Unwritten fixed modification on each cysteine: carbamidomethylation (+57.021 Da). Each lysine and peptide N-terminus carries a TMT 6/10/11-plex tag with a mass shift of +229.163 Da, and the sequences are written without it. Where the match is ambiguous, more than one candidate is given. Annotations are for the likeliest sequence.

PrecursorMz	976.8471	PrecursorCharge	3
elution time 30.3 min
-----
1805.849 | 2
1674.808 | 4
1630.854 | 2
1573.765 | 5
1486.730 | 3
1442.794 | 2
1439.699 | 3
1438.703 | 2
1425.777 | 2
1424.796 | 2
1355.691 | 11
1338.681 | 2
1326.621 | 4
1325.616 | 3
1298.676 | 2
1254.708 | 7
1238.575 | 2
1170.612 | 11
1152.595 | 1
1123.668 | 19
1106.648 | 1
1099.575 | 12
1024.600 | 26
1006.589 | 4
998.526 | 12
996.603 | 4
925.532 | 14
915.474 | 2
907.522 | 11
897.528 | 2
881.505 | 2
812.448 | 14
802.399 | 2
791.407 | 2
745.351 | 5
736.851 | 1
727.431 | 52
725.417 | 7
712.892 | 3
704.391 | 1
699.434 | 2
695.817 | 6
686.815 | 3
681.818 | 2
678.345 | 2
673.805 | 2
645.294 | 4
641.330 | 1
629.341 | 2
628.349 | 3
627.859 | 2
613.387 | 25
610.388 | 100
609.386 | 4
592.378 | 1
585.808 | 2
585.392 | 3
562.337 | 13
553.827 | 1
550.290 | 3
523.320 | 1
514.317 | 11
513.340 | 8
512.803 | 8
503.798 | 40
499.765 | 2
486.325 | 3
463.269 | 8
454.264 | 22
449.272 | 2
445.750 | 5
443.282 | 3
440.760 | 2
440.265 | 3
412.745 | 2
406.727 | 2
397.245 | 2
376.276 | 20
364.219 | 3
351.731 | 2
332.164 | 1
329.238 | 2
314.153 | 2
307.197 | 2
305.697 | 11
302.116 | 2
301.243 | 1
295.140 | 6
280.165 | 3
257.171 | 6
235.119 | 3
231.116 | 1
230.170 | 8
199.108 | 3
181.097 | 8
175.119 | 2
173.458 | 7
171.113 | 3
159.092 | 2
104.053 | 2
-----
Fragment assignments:
376.276	y1
513.340	y2
257.171	y2++
610.388	y3
305.697	y3++
725.417	y4
812.448	y5
406.727	y5++
998.526	y6
499.765	y6++
1099.575	y7
550.290	y7++
1170.612	y8
585.808	y8++
1298.676	y9
1355.691	y10
678.345	y10++
1486.730	y11
1573.765	y12
1674.808	y13
1805.849	y14
329.238	b1
443.282	b2
514.317	b3
613.387	b4
727.431	b5
925.532	b7
1024.600	b8
1123.668	b9
1254.708	b10
1442.794	b12
1630.854	b14
592.378	y3-H2O
1152.595	y8-H2O
641.330	y9-NH3++
907.522	b7-H2O
1006.589	b8-H2O
1106.648	b9-NH3
301.243	a1
486.325	a3
585.392	a4
699.434	a5
996.603	a8
171.113	internal-AV
181.097	internal-PT-H2O
199.108	internal-PT
231.116	internal-VM
235.119	internal-PH
314.153	internal-VMT-H2O
332.164	internal-VMT
397.245	internal-PTVV
104.053	M immonium
159.092	W immonium
230.170	intact tag
Top candidate: VNAVNPTVVMTSMGQATWSDPHK 90%
PTMs: only the fixed ones
Chemical formula: C122[13C]8H208N32[15N]2O38S2
Calculated mass: 2927.5039 Da
Precursor error: +5.3 ppm
Matched intensity: 70%
Bond coverage: 21 of 22
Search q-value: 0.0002
Species: Homo sapiens
Observed mass: 2927.519 Da
Residues the ladder does not order: P6-T7

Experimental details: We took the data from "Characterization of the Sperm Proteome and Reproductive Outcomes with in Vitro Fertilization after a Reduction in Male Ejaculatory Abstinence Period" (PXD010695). This one is from Homo sapiens. The digesting enzyme was trypsin. Recorded with HCD fragmentation (instrument: Orbitrap Fusion).